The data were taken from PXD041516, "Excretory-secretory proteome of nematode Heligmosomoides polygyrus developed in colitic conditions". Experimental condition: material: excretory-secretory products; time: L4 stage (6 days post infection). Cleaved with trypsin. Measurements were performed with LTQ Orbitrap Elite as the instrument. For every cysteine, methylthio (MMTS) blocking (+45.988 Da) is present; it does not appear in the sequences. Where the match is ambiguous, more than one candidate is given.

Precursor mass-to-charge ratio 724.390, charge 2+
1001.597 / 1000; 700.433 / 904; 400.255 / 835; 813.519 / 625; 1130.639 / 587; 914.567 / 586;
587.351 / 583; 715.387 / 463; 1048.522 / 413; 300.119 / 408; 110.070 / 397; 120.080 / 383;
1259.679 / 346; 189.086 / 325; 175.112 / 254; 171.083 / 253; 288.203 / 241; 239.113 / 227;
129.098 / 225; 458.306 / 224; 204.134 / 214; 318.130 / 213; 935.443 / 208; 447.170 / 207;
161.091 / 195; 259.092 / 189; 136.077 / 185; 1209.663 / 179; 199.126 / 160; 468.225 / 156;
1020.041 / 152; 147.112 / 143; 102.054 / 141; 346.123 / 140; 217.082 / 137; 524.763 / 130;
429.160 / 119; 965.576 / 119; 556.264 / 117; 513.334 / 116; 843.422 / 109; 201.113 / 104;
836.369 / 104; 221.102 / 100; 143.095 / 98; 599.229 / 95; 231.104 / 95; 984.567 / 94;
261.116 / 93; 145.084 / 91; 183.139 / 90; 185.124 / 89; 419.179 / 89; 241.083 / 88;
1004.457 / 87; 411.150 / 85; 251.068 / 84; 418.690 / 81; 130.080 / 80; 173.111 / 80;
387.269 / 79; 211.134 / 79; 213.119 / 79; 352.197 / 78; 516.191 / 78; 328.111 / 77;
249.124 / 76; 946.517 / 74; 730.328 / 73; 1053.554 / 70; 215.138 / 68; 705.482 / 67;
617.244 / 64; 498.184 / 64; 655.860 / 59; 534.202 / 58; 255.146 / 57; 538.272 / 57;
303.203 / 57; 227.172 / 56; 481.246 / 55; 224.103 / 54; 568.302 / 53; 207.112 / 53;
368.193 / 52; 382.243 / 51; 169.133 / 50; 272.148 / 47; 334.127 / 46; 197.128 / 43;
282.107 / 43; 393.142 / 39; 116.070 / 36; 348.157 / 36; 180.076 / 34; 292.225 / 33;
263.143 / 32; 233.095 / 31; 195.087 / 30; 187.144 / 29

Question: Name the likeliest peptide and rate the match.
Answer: TSEESTLIEAVLR (confidence 90%)

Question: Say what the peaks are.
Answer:
mz,ion
102.054,Imm-E
161.091,a2
187.144,internal TL-CO
189.086,b2
197.128,internal TL-H2O
215.138,internal TL
217.082,internal SE
241.083,internal EE-H2O
259.092,internal EE
288.203,y2
300.119,b3-H2O
318.130,b3
328.111,internal SEE-H2O
346.123,internal SEE
387.269,y3
419.179,a4
429.160,b4-H2O
447.170,b4
458.306,y4
516.191,b5-H2O
534.202,b5
587.351,y5
617.244,b6-H2O
700.433,y6
715.387,precursor-H2O^2
730.328,b7-H2O
813.519,y7
914.567,y8
984.567,y9-NH3
1001.597,y9
1130.639,y10
1259.679,y11

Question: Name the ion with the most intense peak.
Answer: For m/z 1001.597, the assignment is y9: the last 9 residues (STLIEAVLR), charge 1+.

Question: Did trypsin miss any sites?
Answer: None present.

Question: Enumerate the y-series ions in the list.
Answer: y2, y3, y4, y5, y6, y7, y8, y9, y10 and y11.